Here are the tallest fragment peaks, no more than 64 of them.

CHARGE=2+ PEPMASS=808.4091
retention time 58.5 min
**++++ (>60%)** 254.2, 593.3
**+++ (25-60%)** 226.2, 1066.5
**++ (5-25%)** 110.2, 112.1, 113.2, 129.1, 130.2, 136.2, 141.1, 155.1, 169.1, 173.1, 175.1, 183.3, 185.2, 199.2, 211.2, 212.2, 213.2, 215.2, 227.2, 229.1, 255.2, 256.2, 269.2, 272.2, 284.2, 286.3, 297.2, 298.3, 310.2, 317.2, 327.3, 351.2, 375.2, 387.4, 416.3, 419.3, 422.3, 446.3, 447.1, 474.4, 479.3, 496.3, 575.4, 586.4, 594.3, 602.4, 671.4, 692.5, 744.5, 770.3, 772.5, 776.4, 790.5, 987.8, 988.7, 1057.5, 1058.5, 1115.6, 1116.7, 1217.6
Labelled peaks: a1+ = 112.1, y1-H2O+ = 129.1, imm Y = 136.2, a2+ = 226.2, b2+ = 254.2, y2+ = 310.2, b3+ = 351.2, y7-H2O++ = 419.3, b4+ = 422.3, b5+ = 479.3, y4+ = 496.3, y5-H2O+ = 575.4, y5+ = 593.3, y5+ 13C = 594.3, y6+ = 692.5, b8-NH3+ = 744.5, y9+ = 1066.5
Rank 1: (+26.02)-INPAGAPNYVPGEYK
ID confidence: fairly confident, 90%
Mods: an acetaldehyde adduct on the N-terminus | Monoisotopic mass: 1614.8042 Da | Cleavages seen: 9 of 14 | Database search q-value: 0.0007

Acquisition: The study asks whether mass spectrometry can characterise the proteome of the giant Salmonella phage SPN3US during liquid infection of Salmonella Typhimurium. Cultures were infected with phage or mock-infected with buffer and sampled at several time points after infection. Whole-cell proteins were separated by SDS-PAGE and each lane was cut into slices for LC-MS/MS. Experimental condition: organism: Salmonella enterica serovar Typhimurium; material: cells; medium: M9CA medium with glucose. Enzyme: trypsin. Instrument | Orbitrap Fusion Lumos. Expect fragment mass errors of up to 0.5 m/z.